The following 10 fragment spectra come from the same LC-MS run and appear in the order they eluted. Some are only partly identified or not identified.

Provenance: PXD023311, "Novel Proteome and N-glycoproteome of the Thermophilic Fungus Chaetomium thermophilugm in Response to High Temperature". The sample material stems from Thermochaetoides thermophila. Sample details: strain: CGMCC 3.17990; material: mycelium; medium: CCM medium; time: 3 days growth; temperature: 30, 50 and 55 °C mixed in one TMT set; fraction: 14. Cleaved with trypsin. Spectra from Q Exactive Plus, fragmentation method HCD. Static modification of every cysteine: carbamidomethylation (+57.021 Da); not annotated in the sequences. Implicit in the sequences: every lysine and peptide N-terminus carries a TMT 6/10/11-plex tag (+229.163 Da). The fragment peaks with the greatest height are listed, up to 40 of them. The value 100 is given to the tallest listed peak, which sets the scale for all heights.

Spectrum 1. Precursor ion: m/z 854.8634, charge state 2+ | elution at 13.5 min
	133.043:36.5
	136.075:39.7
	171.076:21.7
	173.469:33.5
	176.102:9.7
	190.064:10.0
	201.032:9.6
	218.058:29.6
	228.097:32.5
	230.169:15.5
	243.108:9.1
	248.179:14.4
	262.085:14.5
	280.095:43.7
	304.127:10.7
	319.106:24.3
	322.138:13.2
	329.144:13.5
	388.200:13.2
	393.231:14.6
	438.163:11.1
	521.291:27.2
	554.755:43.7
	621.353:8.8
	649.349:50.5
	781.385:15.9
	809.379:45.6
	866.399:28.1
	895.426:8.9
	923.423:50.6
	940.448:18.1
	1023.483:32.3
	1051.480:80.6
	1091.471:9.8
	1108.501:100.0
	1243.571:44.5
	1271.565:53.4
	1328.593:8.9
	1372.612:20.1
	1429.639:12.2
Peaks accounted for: y2 +CT = 280.095 | y4 +TG = 438.163 | b1 +Y = 393.231 | b2 +Q = 521.291 | b3 +Q = 649.349 | b4 +C = 809.379 | b5 +G = 866.399 | b6 +G = 923.423 | b7 +Q = 1051.480 | b8 +G = 1108.501 | b9 +Y = 1271.565 | b10 +T = 1372.612 | b11 +G = 1429.639 | y2-H2O = 262.085 | y3-H2O = 319.106 | b8-NH3 = 1091.471 | a3 = 621.353 | a4 = 781.385 | a6 = 895.426 | a7 = 1023.483 | a9 = 1243.571 | CG-CO internal = 190.064 | CG internal = 218.058 | GGQ internal = 243.108 | GYT-H2O internal = 304.127 | GYT internal = 322.138 | imm(C(cam)) = 133.043 | imm(Y) = 136.075 | whole tag = 230.169
Match: YQQCGGQGYTGCT (very strong, 99%)

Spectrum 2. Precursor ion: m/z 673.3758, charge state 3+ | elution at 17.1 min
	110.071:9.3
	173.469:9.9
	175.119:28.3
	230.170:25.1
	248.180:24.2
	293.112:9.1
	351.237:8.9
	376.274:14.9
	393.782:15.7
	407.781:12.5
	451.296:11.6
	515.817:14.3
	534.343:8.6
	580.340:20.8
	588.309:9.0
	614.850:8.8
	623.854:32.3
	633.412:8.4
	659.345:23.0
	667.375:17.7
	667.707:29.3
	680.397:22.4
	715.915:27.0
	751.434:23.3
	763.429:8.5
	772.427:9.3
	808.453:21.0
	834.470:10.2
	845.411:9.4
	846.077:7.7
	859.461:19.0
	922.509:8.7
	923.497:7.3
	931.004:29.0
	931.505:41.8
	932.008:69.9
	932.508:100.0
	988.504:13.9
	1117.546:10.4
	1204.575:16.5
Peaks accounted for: y1 +R = 175.119 | y5 = 588.309 | y6 +A = 659.345 | y7 +L = 772.427 | y8 +S = 859.461 | y9 +E = 988.504 | y10 +E = 1117.546 | y11 +S = 1204.575 | b2(2+) +KN = 351.237 | b3(2+) +L = 407.781 | b4(2+) +S = 451.296 | b5(2+) +E = 515.817 | b6(2+) +E = 580.340 | b7(2+) +S = 623.854 | b8(2+) +L = 680.397 | b9(2+) +A = 715.915 | b10(2+) +A = 751.434 | b11(2+) +N = 808.453 | b13(2+) +VQ(+0.98) = 922.509 | b7-H2O(2+) = 614.850 | precursor-H2O(3+) = 667.375 | precursor-NH3(3+) = 667.707 | whole tag = 230.170
Match: KNLSEESLAANVQ(+0.98)R (moderate, 80%); alternatively KNLSEESLAAN(+0.98)VQR (very weak, 15%)
Localization is not certain.

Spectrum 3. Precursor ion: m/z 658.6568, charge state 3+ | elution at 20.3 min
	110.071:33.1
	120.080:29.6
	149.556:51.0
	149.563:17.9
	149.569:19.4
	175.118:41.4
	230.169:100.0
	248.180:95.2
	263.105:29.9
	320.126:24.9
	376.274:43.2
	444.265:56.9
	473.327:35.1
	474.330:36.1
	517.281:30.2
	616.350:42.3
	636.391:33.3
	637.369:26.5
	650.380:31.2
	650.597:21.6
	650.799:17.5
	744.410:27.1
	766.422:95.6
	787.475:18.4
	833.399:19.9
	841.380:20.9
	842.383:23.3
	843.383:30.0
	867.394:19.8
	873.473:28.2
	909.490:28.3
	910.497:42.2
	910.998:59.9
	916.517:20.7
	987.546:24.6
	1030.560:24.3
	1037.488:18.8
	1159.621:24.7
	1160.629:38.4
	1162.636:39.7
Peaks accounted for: y1 +R = 175.118 | y7 = 867.394 | b3 +DAT = 517.281 | b4 +V = 616.350 | b5 +Q = 744.410 | imm(F) = 120.080 | whole tag = 230.169
Match: DATVQQSFTFDNTNR picked at isotope +1 (moderate, 75%); alternatively something unlisted (very weak, 25%)

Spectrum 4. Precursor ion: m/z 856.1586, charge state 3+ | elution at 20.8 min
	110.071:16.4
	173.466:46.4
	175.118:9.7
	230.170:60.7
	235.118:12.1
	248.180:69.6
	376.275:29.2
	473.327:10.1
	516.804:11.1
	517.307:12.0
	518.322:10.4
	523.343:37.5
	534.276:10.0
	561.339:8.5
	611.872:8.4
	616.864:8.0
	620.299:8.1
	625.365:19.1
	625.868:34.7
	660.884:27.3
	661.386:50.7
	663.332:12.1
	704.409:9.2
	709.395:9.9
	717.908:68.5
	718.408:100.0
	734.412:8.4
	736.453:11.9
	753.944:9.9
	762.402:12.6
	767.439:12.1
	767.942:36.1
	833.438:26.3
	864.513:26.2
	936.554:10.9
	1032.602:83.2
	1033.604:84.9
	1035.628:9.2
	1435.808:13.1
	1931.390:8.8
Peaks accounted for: y1 +K = 376.275 | y2 +F = 523.343 | y4 +NV = 736.453 | y6 +GA = 864.513 | y8 +PA = 1032.602 | y8(2+) = 516.804 | b6(2+) = 561.339 | b7(2+) +Q = 625.365 | b8(2+) +A = 660.884 | b9 +N(+0.98) = 1435.808 | b9(2+) = 718.408 | b10(2+) +V = 767.942 | b9-H2O(2+) = 709.395 | whole tag = 230.170 | y8(2+)+i = 517.307 | y8+i = 1033.604
Match: KFTAQSQAN(+0.98)VPAGANVFK (weak, 50%); alternatively KFTAQSQANVPAGANVFK picked at isotope +1 (weak, 45%)
The 1 Da shift has two readings: isotope or deamidation.

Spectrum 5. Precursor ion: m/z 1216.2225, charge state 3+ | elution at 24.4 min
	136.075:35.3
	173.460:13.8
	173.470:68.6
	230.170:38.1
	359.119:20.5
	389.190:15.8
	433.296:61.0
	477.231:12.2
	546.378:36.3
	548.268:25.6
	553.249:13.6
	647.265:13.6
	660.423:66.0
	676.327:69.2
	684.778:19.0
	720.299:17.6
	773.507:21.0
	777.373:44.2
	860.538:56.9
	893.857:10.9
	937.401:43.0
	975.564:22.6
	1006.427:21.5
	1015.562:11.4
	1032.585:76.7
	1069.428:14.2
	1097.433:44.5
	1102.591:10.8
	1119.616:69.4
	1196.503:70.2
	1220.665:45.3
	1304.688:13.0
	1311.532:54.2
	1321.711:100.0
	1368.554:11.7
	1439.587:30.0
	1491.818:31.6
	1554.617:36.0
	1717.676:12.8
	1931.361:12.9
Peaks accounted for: no ion series assigned
Match: no peptide assigned

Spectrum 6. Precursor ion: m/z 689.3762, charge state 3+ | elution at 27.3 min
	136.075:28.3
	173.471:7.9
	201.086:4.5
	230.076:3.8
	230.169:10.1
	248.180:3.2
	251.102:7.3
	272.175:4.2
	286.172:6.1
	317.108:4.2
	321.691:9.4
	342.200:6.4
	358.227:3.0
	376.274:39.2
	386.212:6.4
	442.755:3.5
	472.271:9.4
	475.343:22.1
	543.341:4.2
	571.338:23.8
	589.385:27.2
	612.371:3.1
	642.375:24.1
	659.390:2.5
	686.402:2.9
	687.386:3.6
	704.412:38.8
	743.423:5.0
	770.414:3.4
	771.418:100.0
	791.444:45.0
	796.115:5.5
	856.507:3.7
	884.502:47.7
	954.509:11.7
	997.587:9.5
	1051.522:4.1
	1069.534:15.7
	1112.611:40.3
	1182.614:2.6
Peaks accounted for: y1 +K = 376.274 | y2 +V = 475.343 | y3 +N = 589.385 | y4 +N(+0.98) = 704.412 | y5 +S = 791.444 | y6 +Y = 954.509 | y7 +D = 1069.534 | y8 +L = 1182.614 | b1 +Q = 358.227 | b2 +N = 472.271 | b3 +V = 571.338 | b4 +A = 642.375 | b5 +E = 771.418 | b6 +L = 884.502 | b7 +L = 997.587 | b8 +D = 1112.611 | y4-H2O = 686.402 | y4-NH3 = 687.386 | y7-H2O = 1051.522 | a3 = 543.341 | a5 = 743.423 | a6 = 856.507 | AE internal = 201.086 | N(+0.98)N internal = 230.076 | YS internal = 251.102 | SN(+0.98)N internal = 317.108 | LLD internal = 342.200 | imm(Y) = 136.075 | whole tag = 230.169
Match: QNVAELLDYSN(+0.98)NVK (very strong, 98%)

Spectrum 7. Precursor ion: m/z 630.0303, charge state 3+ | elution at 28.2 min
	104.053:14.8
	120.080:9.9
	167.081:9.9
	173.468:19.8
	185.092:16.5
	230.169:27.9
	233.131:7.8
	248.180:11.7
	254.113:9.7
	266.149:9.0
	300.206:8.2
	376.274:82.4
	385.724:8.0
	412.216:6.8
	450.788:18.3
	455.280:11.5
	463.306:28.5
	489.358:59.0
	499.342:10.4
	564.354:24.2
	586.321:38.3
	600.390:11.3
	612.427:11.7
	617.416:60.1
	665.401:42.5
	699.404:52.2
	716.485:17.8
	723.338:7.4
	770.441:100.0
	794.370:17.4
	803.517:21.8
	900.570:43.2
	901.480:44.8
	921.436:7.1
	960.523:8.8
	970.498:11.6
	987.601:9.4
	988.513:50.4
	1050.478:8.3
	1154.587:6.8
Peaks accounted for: y1 +K = 376.274 | y2 +L = 489.358 | y3 +Q = 617.416 | y4 +V = 716.485 | y5 +S = 803.517 | y6 +P = 900.570 | y6(2+) = 450.788 | y7 +S = 987.601 | b3 +PGA = 455.280 | b4 +M = 586.321 | b5 +L = 699.404 | b6 +A = 770.441 | b7 +M = 901.480 | b8 +S = 988.513 | y3-NH3 = 600.390 | b8-H2O = 970.498 | b10-H2O = 1154.587 | a8 = 960.523 | SP-H2O internal = 167.081 | SP internal = 185.092 | PSVQ internal = 412.216 | imm(M) = 104.053 | whole tag = 230.169
Match: PGAMLAMSPSVQLK (very strong, 99%)

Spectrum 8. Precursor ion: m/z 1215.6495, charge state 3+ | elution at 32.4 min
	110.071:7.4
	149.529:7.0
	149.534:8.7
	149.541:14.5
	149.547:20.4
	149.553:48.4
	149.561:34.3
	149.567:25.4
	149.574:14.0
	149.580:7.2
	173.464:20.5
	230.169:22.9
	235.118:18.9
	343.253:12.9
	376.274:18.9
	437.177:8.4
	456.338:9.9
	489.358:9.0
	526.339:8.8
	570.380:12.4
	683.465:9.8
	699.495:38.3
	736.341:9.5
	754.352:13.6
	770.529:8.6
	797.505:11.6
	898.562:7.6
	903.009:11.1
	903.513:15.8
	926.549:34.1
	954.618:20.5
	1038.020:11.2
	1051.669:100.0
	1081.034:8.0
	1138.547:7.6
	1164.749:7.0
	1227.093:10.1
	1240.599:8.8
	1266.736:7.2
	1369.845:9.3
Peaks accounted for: y1 +K = 376.274 | y2 +L = 489.358 | y4 +PI = 699.495 | y5 +A = 770.529 | y7 +PS = 954.618 | y8 +P = 1051.669 | y8(2+) = 526.339 | y9 +L = 1164.749 | y15(2+) = 903.009 | b1 +I = 343.253 | b2 +L = 456.338 | b3 +N = 570.380 | b4 +L = 683.465 | b5 +N = 797.505 | b6 +E = 926.549 | b17(2+) = 1081.034 | b18(2+) +N(+0.98) = 1138.547 | b20(2+) +GF = 1240.599 | PH internal = 235.118 | DPHS internal = 437.177 | imm(H) = 110.071 | whole tag = 230.169 | y15(2+)+i = 903.513
Match: ILNLNEPLETNEDDPHSN(+0.98)GFLPPSAPILK picked at isotope +1 (strong, 90%)

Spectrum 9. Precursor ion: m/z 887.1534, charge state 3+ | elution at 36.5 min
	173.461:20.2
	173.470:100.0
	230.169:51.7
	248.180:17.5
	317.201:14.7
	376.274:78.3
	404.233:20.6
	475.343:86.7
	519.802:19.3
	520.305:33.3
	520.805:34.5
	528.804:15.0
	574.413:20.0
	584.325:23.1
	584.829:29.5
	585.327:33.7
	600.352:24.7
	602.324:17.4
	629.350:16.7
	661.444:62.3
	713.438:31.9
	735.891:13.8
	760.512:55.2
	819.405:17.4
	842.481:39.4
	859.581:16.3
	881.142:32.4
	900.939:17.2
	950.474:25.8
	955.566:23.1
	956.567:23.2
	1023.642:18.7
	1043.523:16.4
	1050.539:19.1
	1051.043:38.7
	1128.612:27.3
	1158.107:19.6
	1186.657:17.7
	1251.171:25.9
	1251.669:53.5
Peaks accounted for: y1 +K = 376.274 | y2 +V = 475.343 | y3 +V = 574.413 | y4 +S = 661.444 | y5 +V = 760.512 | y6 +V = 859.581 | y18(2+) = 1128.612 | b1 +S = 317.201 | b2 +S = 404.233 | b4 +PV = 600.352 | b5 +I = 713.438 | b6 +E = 842.481 | b7 +L = 955.566 | y9-NH3(2+) = 629.350 | precursor-H2O(3+) = 881.142 | whole tag = 230.169 | b7+i = 956.567
Match: SSPVIELTEAETEYVVSVVK plus a sodium ion in place of a proton (+21.982 Da), site not determined (strong, 90%)

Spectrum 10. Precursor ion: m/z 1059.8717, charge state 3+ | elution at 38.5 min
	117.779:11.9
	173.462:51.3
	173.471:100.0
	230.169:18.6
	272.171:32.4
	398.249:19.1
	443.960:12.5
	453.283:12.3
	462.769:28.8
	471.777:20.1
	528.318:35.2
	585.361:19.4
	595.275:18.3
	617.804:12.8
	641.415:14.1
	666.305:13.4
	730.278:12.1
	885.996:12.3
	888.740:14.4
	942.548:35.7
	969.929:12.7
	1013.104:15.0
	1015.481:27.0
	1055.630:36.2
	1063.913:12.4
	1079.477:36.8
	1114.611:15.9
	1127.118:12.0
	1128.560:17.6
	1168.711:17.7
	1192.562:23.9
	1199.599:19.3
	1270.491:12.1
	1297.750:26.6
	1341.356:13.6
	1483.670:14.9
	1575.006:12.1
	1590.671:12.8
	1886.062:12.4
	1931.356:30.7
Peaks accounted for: y2 +PR = 272.171 | y11 = 1079.477 | y12 +L = 1192.562 | b4 = 641.415 | b7 +ATE = 942.548 | b8 +L = 1055.630 | b9 +L = 1168.711 | b10 +E = 1297.750 | y11-CH4SO = 1015.481 | y12-CH4SO = 1128.560 | y13-CH4SO = 1199.599 | whole tag = 230.169
Match: VAQIATELLEMGADEIALGDTTGM(+15.99)GTAPR picked at isotope +1 (strong, 90%)